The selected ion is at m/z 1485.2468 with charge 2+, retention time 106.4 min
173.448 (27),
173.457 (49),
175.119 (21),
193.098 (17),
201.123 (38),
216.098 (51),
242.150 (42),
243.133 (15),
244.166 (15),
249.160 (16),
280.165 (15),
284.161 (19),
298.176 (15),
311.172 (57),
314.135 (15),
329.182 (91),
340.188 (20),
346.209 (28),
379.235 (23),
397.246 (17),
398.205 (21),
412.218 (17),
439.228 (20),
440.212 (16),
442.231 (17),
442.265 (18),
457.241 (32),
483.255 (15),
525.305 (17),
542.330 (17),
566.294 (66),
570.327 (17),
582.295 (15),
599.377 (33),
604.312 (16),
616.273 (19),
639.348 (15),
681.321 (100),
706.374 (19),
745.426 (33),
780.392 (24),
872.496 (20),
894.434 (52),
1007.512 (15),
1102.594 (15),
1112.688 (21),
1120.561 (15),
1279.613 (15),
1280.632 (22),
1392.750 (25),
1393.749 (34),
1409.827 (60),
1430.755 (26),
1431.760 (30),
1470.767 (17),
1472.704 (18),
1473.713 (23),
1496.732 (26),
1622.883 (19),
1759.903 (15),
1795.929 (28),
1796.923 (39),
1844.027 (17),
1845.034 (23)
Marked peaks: 346.21 y(3) +QAK; 566.29 y(5) +GY; 681.32 y(6) +N(+0.98); 780.39 y(7) +V; 894.43 y(8) +N; 1007.51 y(9) +I; 242.15 b(3) +GAI; 329.18 b(4) +S; 457.24 b(5) +Q; 570.33 b(6) +I; 201.12 y(2)-NH3; 311.17 b(4)-H2O; 439.23 b(5)-H2O; 440.21 b(5)-NH3; 639.35 b(7)-H2O; 542.33 a(6); 442.23 internal-INVN(+0.98); 442.27 internal-ISQI
Proposed sequence: GAISQISLTAGTFNIESGNTINVN(+0.98)GYQAK
ID confidence: good
PTMs: deamidation on N24
Share of listed intensity explained: 39%
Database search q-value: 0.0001
From protein: Outer membrane autotransporter barrel domain protein (HMPREF0397_1639, D5REK4)
Location: 319-347
Species: Fusobacterium nucleatum
Neutral mass: 2968.479 Da

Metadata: The sample was prepared from Fusobacterium nucleatum subsp. nucleatum ATCC 23726. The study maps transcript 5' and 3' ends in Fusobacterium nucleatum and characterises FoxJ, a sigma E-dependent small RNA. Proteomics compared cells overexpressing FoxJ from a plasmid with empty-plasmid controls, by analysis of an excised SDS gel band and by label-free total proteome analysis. Recorded for this sample: strain: ATCC 23726; material: cells; genome: NZ_CP028109.1. Protein digestion was performed with trypsin. Acquired on Orbitrap Fusion with HCD.